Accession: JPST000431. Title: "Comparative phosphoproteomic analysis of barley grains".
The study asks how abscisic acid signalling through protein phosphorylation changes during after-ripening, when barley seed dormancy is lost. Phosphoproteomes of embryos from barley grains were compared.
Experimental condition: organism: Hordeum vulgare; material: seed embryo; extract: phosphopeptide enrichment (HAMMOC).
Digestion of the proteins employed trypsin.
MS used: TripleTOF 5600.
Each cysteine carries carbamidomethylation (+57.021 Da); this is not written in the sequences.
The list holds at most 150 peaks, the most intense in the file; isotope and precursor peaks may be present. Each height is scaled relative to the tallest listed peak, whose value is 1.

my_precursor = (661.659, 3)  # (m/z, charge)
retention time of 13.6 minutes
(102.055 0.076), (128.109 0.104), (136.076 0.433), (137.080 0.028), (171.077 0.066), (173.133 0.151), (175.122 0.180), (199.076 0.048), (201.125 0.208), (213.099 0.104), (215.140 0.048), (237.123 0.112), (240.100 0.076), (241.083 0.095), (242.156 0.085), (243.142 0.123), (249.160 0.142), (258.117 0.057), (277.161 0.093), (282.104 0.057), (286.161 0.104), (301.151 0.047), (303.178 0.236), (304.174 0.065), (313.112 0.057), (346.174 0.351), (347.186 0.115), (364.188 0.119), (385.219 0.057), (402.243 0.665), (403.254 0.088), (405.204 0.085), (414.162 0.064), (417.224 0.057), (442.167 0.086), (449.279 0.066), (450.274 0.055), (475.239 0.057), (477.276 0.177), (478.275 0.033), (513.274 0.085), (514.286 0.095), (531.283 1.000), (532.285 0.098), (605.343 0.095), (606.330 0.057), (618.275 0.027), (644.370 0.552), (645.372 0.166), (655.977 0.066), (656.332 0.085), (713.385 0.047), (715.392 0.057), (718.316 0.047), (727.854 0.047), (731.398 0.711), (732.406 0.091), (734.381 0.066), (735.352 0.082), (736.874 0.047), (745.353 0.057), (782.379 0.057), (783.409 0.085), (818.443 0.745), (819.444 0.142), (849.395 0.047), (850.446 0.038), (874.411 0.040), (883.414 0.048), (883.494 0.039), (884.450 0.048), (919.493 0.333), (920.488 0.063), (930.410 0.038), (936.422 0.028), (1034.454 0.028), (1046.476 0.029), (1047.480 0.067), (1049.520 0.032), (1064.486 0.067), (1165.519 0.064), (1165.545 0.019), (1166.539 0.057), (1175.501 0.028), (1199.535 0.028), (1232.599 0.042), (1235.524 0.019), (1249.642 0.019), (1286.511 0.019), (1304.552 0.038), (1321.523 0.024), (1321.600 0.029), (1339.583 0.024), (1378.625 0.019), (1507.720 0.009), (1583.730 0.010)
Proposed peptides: {"VTYIQEGGSETSSLEVQR": 0.99}
Modifications: none
Monoisotopic mass: 1981.9593 Da
Explained intensity: 65%
Order not shown by the fragments: V1-T2, G7-E10
What each peak is: y4 531.283, y7 818.443, y6 731.398, y3 402.243, y5 644.370, immonium Y 136.076, b3-H2O 346.174, y8 919.493, y2 303.178, b2 201.125, y1 175.122, b4 477.276, y5 isotope 645.372, y7 isotope 819.444, b3 364.188, y4 isotope 532.285, y6 isotope 732.406, y4-H2O 513.274, immonium E 102.055, b10-NH3 1047.480, b10 1064.486, a4 449.279, precursor-NH3 3+ 655.977, b6 734.381, y3-NH3 385.219, y14-NH3 2+ 745.353, y16-NH3 2+ 883.414, y6-H2O 713.385, y12-NH3 1232.599, b10-H2O 1046.476, b13-H2O 1321.600, immonium Y isotope 137.080, b13 1339.583, b11 1165.545, b12-NH3 1235.524, y13 1378.625